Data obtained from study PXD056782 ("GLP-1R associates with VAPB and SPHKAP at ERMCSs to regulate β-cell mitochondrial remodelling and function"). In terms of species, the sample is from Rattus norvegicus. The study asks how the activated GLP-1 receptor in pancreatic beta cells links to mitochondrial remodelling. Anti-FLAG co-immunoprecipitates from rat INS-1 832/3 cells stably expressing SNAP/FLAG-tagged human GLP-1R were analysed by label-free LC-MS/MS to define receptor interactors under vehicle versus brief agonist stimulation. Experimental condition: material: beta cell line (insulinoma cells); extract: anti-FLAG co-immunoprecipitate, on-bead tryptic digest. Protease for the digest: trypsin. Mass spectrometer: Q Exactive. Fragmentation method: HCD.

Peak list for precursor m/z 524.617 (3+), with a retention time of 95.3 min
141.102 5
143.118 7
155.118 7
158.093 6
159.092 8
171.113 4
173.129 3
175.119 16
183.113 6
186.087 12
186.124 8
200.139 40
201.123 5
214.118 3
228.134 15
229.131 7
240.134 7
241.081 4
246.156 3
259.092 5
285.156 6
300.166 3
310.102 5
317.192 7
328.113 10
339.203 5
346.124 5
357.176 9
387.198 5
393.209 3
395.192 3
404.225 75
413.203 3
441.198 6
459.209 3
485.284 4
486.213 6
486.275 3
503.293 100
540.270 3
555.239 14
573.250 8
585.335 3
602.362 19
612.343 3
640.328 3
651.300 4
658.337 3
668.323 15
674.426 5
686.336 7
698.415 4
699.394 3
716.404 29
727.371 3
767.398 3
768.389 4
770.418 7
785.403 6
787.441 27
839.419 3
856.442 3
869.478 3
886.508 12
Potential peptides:
1) NIEESIVANVVSAAR [confident]
PTMs: none
Formula: C66H114N20O24
Bond coverage: 12 of 14
Protein match: Synaptopodin-2 (Synpo2, D4A702)
Precursor neutral mass: 1570.829 Da
Order not shown by the fragments: N1-I2, E4-S5
Assignments:
- 503.293: y5
- 404.225: y4
- 200.139: a2
- 716.404: y7
- 787.441: y8
- 602.362: y6
- 175.119: y1
- 228.134: b2
- 668.323: b6-H2O
- 555.239: b5-H2O
- 886.508: y9
- 186.087: int(AN)
- 328.113: int(EES-H2O)
- 357.176: b3
- 573.250: b5
- 186.124: int(NV-CO)
- 317.192: y3
- 229.131: y2-NH3
- 686.336: b6
- 143.118: int(VA-CO)
- 770.418: y8-NH3
- 785.403: b7
- 183.113: int(SI-H2O)
- 158.093: y1-NH3
- 285.156: int(VAN)
- 387.198: y4-NH3
- 346.124: int(EES)
- 259.092: int(EE)
- 201.123: int(SI)
- 485.284: y5-H2O
- 241.081: int(EE-H2O)
- 171.113: int(VA)
- 214.118: int(NV)
- 856.442: b8
- 173.129: int(SI-CO)
- 585.335: y6-NH3
- 300.166: y3-NH3
- 767.398: b7-H2O
- 246.156: y2
- 869.478: y9-NH3
- 839.419: b8-NH3
- 658.337: a6
- 459.209: int(IEES)